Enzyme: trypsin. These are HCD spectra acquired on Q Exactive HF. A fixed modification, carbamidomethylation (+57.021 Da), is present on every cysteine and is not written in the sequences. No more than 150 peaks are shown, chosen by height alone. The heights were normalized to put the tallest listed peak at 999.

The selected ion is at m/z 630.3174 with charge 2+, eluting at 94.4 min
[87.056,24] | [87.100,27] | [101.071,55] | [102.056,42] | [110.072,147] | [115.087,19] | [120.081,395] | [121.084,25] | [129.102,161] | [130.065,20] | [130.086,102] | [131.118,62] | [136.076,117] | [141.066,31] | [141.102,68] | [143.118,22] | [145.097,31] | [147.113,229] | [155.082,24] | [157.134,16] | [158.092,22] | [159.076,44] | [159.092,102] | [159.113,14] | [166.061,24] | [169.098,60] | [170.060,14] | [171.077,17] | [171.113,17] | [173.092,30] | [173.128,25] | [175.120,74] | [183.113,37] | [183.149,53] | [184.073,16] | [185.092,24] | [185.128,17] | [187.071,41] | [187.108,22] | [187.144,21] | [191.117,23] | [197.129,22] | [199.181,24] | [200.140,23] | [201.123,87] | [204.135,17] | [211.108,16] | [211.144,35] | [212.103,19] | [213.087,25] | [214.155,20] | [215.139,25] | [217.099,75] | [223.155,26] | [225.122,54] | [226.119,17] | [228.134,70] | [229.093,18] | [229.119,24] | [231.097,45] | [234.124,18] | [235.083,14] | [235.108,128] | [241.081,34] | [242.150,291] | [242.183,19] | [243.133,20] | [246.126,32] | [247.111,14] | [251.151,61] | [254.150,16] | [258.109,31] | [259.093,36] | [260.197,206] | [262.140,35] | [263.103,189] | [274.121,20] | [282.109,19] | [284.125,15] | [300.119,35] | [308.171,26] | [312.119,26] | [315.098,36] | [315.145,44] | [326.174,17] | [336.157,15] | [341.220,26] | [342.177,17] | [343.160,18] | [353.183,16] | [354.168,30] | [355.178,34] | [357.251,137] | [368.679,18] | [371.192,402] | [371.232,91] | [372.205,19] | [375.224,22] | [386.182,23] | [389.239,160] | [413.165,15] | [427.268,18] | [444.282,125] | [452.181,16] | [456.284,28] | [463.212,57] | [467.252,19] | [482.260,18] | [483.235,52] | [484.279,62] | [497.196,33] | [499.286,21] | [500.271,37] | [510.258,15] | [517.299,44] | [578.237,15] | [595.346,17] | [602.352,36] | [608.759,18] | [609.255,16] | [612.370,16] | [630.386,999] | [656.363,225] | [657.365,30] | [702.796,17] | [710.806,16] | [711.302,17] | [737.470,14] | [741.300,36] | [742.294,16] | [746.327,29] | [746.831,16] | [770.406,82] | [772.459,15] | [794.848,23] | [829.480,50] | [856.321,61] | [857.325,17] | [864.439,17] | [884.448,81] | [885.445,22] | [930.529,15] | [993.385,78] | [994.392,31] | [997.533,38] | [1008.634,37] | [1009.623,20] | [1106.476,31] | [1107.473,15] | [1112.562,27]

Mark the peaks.
y1 147.113, y2 260.197, y3 357.251, y4 444.282, y6 656.363, y7 770.406, y8 884.448, y9 997.533, y10 1112.562, b2 263.103, y1-H2O 129.102, y1-NH3 130.086, a2 235.108, PDS-H2O internal 282.109, PDS internal 300.119, LNN internal 342.177, DLN internal 343.160, PDSPI internal 510.258, imm. N 87.056, imm. F 120.081, imm. F iso1 121.084, y6 iso1 657.365, y8 iso1 885.445

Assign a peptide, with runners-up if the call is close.
FDLNNPDSPIK 0.99
Likely interfering peptide: ADIPAWQIHDYDQCR (3+, m/z 629.95): y1 175.120, b2 187.071, y3 463.212, y4 578.237, y5 741.300, y6 856.321, y7 993.385, y8 1106.476